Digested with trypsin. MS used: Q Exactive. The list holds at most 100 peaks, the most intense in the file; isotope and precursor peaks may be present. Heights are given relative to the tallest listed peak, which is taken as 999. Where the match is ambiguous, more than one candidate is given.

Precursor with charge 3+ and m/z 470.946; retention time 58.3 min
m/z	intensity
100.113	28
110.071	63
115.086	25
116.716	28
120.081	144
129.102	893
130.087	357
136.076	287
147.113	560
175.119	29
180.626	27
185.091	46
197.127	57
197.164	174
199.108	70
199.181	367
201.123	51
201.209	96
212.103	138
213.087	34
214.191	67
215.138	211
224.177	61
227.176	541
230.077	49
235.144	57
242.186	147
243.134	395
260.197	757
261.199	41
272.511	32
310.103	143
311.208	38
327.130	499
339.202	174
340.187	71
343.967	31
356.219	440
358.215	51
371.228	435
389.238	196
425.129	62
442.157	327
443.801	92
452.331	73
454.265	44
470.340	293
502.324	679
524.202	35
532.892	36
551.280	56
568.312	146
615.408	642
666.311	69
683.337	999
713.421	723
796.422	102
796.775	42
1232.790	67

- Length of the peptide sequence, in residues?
  Peptide length = 12 residues.

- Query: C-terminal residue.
  Lysine [K].

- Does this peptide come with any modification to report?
  Modifications to report: none.

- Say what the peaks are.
  147.113,y1+
260.197,y2+
389.238,y3+
502.324,y4+
615.408,y5+
242.186,b2+
454.265,b4+
568.312,b5+
683.337,b6+
796.422,b7+
129.102,y1-H2O+
130.087,y1-NH3+
371.228,y3-H2O+
224.177,b2-H2O+
339.202,b3-H2O+
340.187,b3-NH3+
551.280,b5-NH3+
666.311,b6-NH3+
214.191,a2+
185.091,internal-DP-CO
199.181,internal-II-CO
212.103,internal-PN
213.087,internal-DP
215.138,internal-LE-CO
227.176,internal-II
230.077,internal-ND
243.134,internal-LE
327.130,internal-DPN
356.219,internal-ILE
442.157,internal-DPND
261.199,y2+ M+1

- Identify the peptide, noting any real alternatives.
  KIDPNDIILELK
Probability: 99%